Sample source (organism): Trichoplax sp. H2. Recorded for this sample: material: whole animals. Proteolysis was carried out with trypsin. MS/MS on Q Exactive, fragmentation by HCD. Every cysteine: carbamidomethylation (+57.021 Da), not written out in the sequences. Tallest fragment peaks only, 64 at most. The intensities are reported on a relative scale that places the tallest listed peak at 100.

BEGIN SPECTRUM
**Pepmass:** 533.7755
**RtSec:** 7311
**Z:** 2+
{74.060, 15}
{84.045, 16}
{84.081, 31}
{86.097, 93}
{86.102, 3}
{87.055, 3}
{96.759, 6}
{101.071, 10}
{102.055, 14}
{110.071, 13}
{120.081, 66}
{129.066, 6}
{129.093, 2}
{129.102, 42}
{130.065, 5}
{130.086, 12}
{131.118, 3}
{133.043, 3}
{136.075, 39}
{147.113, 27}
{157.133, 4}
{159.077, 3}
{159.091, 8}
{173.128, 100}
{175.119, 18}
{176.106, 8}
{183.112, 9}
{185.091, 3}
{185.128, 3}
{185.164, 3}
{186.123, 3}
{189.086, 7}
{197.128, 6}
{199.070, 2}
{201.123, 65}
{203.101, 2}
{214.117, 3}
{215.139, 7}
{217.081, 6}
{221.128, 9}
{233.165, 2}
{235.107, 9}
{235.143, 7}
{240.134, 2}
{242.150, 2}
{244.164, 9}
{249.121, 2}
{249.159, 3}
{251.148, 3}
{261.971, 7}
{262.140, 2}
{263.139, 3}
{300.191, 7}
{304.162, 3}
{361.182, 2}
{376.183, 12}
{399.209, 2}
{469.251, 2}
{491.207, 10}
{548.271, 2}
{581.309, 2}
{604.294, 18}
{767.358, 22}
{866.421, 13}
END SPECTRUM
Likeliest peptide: SLVYLDNDK
ID confidence: almost certain
Other contenders: none close
Chemical formula: C47H75N11O17 | Calculated monoisotopic mass: 1065.5342 Da | Error: +2.1 ppm | Share of listed intensity explained: 62% | Bonds covered: 7 of 8 | Source protein: N-acetyltransferase domain-containing protein (TRIADDRAFT_61619, B3SBH5) | Location: 159-167 | Measured neutral mass: 1065.536 Da
What each peak is: 173.128 (a2), 86.097 (imm. L/I), 201.123 (b2), 129.102 (y1-H2O), 136.075 (imm. Y), 84.081 (imm. K-NH3), 147.113 (y1), 767.358 (y6), 604.294 (y5), 866.421 (y7), 130.086 (y1-NH3), 376.183 (y3), 491.207 (y4), 183.112 (b2-H2O), 300.191 (b3), 235.143 (internal-VY-CO), 263.139 (internal-VY), 87.055 (imm. N), 262.140 (y2)